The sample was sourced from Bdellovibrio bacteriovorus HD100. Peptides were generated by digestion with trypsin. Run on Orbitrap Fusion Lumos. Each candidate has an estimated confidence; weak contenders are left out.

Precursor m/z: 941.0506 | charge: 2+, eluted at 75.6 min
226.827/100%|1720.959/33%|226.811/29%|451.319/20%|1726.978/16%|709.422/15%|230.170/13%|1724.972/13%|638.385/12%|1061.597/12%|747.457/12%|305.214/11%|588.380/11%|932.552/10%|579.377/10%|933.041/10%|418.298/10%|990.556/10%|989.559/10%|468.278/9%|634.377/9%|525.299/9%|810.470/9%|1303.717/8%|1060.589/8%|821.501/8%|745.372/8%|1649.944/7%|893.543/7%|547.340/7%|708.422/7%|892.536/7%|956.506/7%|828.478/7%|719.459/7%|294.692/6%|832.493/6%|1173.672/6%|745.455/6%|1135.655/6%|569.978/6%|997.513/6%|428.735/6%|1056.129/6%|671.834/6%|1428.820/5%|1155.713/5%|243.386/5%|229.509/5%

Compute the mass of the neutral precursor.
1880.087 Da, found by subtracting 1.00728 from the m/z and multiplying the difference by 2.

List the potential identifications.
{"(tmtpro)-LESLNQALEQK(tmtpro)": 0.99}

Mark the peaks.
305.214 → intact tag
418.298 → b1+
451.319 → y1+
547.340 → b2+
579.377 → y2+
634.377 → b3+
708.422 → y3+
719.459 → a4+
747.457 → b4+
821.501 → y4+
892.536 → y5+
893.543 → y5+ isotope
989.559 → b6+
990.556 → b6+ isotope
1060.589 → b7+
1173.672 → b8+

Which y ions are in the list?
y1, y2, y3, y4 and y5.